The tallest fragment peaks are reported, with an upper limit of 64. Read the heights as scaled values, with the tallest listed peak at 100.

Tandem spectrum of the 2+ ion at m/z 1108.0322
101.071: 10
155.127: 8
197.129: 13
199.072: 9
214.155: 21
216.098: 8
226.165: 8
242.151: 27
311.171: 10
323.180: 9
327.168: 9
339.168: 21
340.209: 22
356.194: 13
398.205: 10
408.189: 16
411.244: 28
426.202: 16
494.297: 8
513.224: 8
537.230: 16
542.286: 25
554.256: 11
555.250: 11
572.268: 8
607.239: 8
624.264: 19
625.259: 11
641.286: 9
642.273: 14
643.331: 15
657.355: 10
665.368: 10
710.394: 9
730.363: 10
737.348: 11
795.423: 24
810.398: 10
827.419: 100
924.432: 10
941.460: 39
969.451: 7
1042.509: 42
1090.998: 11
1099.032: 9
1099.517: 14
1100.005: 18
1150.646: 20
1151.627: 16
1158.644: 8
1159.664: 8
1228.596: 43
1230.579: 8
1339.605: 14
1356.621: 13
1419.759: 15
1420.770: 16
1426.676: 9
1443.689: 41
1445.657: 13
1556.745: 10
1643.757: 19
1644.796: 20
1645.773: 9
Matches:
1) QLNSESLSQWTNPSTMANAK[Label:13C(6)15N(2)], 0.99
Modifications: a heavy SILAC label on K20; Monoisotopic mass: 2214.0466 Da; Precursor error: +1.4 ppm; Backbone bonds with an ion: 16 of 19; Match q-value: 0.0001; Source protein: Serpin B5 (SERPINB5, P36952); Species: Homo sapiens; Order not fixed by the main ion series: Q1-L2, S4-E5, S8-Q9
Fragment matches:
m/z 101.07: a1
m/z 155.13: y1
m/z 214.16: a2
m/z 216.10: int. SQ
m/z 226.17: y2
m/z 242.15: b2
m/z 323.18: y3-NH3
m/z 339.17: b3-NH3
m/z 340.21: y3
m/z 356.19: b3
m/z 411.24: y4
m/z 426.20: b4-NH3
m/z 542.29: y5
m/z 554.26: b5-H2O
m/z 555.25: b5-NH3
m/z 572.27: b5
m/z 641.29: b6-H2O
m/z 642.27: b6-NH3
m/z 643.33: y6
m/z 730.36: y7
m/z 810.40: y8-NH3
m/z 827.42: y8
m/z 924.43: y9-NH3
m/z 941.46: y9
m/z 969.45: b9-H2O
m/z 1042.51: y10
m/z 1099.03: precursor-H2O++
m/z 1099.52: precursor-NH3++
m/z 1228.60: y11
m/z 1339.61: y12-NH3
m/z 1443.69: y13
m/z 1556.75: y14

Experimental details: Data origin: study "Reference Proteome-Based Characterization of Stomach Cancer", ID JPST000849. The material is from Homo sapiens. Sample conditions: strain: MKN-74; material: cells; health: stomach cancer; fraction: fraction 7. Proteins were digested with trypsin. Run on Q Exactive, fragmented with HCD.